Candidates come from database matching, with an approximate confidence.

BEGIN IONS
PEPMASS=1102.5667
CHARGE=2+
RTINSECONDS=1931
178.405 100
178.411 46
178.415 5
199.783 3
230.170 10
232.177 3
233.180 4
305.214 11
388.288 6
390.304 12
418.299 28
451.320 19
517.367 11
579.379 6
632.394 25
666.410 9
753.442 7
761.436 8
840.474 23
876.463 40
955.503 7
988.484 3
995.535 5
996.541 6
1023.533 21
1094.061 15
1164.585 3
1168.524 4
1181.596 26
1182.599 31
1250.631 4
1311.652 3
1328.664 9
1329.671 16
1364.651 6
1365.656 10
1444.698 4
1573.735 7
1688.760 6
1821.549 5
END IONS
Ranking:
1. (tmtpro)-LVDEDFPEDSSSQK(tmtpro) 0.99
Elemental formula: C83[13C]14H152N18[15N]4O35 | Mass error: +2.1 ppm | Matched intensity: 55% | Bonds covered: 12 of 13 | From protein: RAB7A-interacting MON1-CCZ1 complex subunit 1 (RIMOC1, A6NDU8) | Precursor neutral mass: 2203.119 Da | Residues the ladder does not order: P7-E8
Peak assignments: 451.320 = y1 +K(tmtpro); 579.379 = y2 +Q; 666.410 = y3 +S; 753.442 = y4 +S; 840.474 = y5 +S; 955.503 = y6 +D; 1181.596 = y8 +PE; 1328.664 = y9 +F; 418.299 = b1 +(tmtpro)-L; 517.367 = b2 +V; 632.394 = b3 +D; 761.436 = b4 +E; 876.463 = b5 +D; 1023.533 = b6 +F; 1364.651 = b9 +PED; 390.304 = a1; 995.535 = a6; 305.214 = intact tag; 996.541 = a6 M+1; 1182.599 = y8 M+1

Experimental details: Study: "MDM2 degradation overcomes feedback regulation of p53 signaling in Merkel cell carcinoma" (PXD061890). Species sampled: Homo sapiens. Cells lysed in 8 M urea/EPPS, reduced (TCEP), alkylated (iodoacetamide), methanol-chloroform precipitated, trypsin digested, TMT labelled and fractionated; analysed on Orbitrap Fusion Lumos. Protease for the digest: trypsin. Instrument: Orbitrap Fusion Lumos, HCD.